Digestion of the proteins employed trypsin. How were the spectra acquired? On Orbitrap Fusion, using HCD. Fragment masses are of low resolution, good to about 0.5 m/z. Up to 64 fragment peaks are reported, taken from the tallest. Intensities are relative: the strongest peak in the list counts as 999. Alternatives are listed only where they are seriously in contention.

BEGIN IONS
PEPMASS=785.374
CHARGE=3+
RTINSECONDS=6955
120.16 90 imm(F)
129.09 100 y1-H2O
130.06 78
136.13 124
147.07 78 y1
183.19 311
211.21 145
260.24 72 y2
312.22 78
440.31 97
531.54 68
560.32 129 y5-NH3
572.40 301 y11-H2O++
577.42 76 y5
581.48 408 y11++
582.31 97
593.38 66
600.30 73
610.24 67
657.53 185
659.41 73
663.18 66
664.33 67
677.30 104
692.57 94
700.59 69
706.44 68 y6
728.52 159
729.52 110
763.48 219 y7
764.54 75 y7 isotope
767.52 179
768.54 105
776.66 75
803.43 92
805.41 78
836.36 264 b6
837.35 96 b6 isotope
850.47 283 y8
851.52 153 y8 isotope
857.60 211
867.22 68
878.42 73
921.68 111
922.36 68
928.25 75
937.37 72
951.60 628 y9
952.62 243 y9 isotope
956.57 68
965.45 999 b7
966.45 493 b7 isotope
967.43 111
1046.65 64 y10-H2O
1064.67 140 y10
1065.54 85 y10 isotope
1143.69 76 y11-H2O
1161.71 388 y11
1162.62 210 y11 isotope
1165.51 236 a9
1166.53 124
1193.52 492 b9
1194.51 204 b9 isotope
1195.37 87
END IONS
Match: (fo)-EMFREDEPMPLTSGEFAVLK
P(correct): 0.75
Measured neutral mass: 2353.100 Da